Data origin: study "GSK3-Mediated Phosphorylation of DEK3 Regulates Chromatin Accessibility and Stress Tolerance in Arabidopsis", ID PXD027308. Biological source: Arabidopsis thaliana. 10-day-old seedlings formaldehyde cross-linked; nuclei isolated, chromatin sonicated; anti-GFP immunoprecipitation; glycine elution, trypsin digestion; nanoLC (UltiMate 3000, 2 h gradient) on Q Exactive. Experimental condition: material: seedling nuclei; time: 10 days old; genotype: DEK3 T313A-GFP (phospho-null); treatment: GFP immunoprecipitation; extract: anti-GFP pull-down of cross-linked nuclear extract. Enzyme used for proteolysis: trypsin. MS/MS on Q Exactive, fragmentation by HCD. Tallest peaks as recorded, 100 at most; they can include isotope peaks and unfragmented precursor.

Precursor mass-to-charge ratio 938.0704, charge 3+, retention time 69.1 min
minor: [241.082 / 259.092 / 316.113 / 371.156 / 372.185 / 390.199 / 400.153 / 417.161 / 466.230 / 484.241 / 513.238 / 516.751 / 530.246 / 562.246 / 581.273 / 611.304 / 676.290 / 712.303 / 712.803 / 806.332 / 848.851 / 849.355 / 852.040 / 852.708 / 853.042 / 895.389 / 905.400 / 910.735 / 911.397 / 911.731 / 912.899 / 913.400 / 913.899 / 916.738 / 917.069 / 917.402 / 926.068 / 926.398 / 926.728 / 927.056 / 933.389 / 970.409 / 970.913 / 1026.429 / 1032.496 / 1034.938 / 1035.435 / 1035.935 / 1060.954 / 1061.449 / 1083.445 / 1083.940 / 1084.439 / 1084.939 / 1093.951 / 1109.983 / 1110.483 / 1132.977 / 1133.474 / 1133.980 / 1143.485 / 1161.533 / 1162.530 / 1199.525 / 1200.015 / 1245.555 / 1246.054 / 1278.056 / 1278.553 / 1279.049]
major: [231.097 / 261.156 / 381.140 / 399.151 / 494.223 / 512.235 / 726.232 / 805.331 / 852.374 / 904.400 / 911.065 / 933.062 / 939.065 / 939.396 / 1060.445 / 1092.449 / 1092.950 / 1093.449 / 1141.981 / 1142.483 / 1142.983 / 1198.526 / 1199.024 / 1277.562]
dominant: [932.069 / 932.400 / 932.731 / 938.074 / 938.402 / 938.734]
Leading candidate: EEGTLVDEDKGTDM[Oxidation]DEKVENGDENK (prob. 99%)
Molecular formula: C111H178N30O53S; Calculated mass: 2811.1876 Da; Precursor mass error: +0.6 ppm; Matched intensity: 87%; Stretches of unproven order: G11-D13, M14-D15, G21-D22, N24-K25
What each peak is: 938.402 parent 3+ iso1 | 932.400 parent-H2O 3+ iso1 | 938.734 parent 3+ iso2 | 938.074 parent 3+ | 932.069 parent-H2O 3+ | 932.731 parent-H2O 3+ iso2 | 1092.449 y(19) 2+ | 1092.950 y(19) 2+ iso1 | 1142.483 y(20) 2+ iso1 | 1141.981 y(20) 2+ | 399.151 b(4)-H2O | 939.065 parent 3+ iso3 | 933.062 parent-H2O 3+ iso3 | 512.235 b(5)-H2O | 904.400 y(8) | 1093.449 y(19) 2+ iso2 | 1142.983 y(20) 2+ iso2 | 261.156 y(2) | 805.331 y(7) | 852.374 y(23) 3+ iso1 | 1199.024 y(21) 2+ iso1 | 1277.562 y(23) 2+ | 231.097 a(2) | 1060.445 b(19)-NH3 2+ | 1198.526 y(21) 2+ | 390.199 y(3) | 241.082 b(2)-H2O | 913.400 y(16) 2+ iso1 | 905.400 y(8) iso1 | 1278.056 y(23) 2+ iso1 | 917.402 parent-CH4SO 3+ iso2 | 917.069 parent-CH4SO 3+ iso1 | 1083.940 y(19)-H2O 2+ iso1 | 916.738 parent-CH4SO 3+ | 912.899 y(16) 2+ | 1199.525 y(21) 2+ iso2 | 259.092 b(2) | 852.708 y(23) 3+ iso2 | 1278.553 y(23) 2+ iso2 | 852.040 y(23) 3+ | 676.290 y(6) | 1110.483 y(20)-CH4SO 2+ iso1 | 611.304 b(6)-H2O | 1109.983 y(20)-CH4SO 2+ | 1034.938 y(18) 2+ | 1035.435 y(18) 2+ iso1 | 1060.954 b(19)-NH3 2+ iso1 | 1093.951 y(19) 2+ iso3 | 712.303 y(12) 2+ | 581.273 y(10) 2+ | 417.161 b(4) | 1083.445 y(19)-H2O 2+ | 1143.485 y(20) 2+ iso3 | 1061.449 b(19)-NH3 2+ iso2 | 970.409 y(17) 2+ | 1133.474 y(20)-H2O 2+ iso1 | 1032.496 y(9) | 913.899 y(16) 2+ iso2 | 1084.439 y(19)-H2O 2+ iso2 | 372.185 y(3)-H2O | 530.246 b(5) | 1161.533 y(10) | 970.913 y(17) 2+ iso1 | 513.238 b(5)-H2O iso1 | 848.851 y(15) 2+ | 562.246 y(5) | 806.332 y(7) iso1 | 849.355 y(15) 2+ iso1 | 853.042 y(23) 3+ iso3 | 712.803 y(12) 2+ iso1 | 1133.980 y(20)-H2O 2+ iso2 | 1132.977 y(20)-H2O 2+ | 1245.555 y(23)-CH4SO 2+ | 1246.054 y(23)-CH4SO 2+ iso1 | 1026.429 y(18)-NH3 2+ | 400.153 b(4)-H2O iso1 | 1279.049 y(23) 2+ iso3 | 1035.935 y(18) 2+ iso2 | 316.113 b(3) | 516.751 y(9) 2+ | 1162.530 y(10) iso1 | 1084.939 y(19)-H2O 2+ iso3